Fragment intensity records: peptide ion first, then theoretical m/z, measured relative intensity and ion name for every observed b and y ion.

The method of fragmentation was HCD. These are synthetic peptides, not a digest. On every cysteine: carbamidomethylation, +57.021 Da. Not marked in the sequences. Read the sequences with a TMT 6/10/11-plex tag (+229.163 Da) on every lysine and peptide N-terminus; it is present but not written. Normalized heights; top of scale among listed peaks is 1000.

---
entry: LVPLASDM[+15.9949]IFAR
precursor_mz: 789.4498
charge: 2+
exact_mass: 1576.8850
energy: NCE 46
mz_array: [175.119, 246.156, 343.254, 393.224, 442.323, 506.309, 539.375, 652.460, 653.344, 723.497, 810.529, 925.556, 1072.591]
intensity_array: [300, 60, 1000, 60, 490, 70, 30, 130, 10, 60, 10, 90, 170]
ion: ["y1", "y2", "b1", "y3", "b2", "y4", "b3", "b4", "y5", "b5", "b6", "b7", "b8"]

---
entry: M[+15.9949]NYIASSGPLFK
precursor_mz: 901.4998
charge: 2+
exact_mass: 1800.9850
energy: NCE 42
mz_array: [376.276, 377.206, 491.249, 523.344, 636.428, 654.312, 733.481, 767.396, 790.502, 838.433, 877.534, 964.567, 1035.604, 1069.519, 1148.688, 1311.751, 1425.794]
intensity_array: [1000, 150, 120, 640, 50, 120, 340, 60, 330, 30, 190, 180, 160, 10, 60, 20, 20]
ion: ["y1", "b1", "b2", "y2", "y3", "b3", "y4", "b4", "y5", "b5", "y6", "y7", "y8", "b8", "y9", "y10", "y11"]

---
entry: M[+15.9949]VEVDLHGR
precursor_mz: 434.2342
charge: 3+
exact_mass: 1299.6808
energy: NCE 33
mz_array: [175.119, 185.103, 232.140, 241.645, 299.159, 348.693, 369.199, 377.206, 462.749, 476.274, 482.283, 597.310, 605.317, 696.379, 704.385, 819.412, 825.421, 924.490, 932.496]
intensity_array: [170, 740, 580, 480, 130, 80, 1000, 430, 10, 620, 590, 700, 480, 220, 40, 200, 40, 20, 20]
ion: ["y1", "y3++", "y2", "y4++", "y5++", "y6++", "y3", "b1", "y8++", "b2", "y4", "y5", "b3", "y6", "b4", "b5", "y7", "y8", "b6"]

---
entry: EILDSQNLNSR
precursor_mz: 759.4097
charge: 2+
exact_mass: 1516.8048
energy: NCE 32
mz_array: [175.119, 262.151, 359.213, 376.194, 472.297, 585.381, 603.321, 700.408, 731.379, 787.440, 818.411, 915.498, 933.438, 1029.541, 1046.522, 1142.625, 1159.607, 1256.668, 1343.700]
intensity_array: [360, 70, 400, 50, 230, 160, 50, 790, 70, 130, 1000, 150, 290, 230, 330, 140, 380, 50, 180]
ion: ["y1", "y2", "b1", "y3", "b2", "b3", "y5", "b4", "y6", "b5", "y7", "b6", "y8", "b7", "y9", "b8", "y10", "b9", "b10"]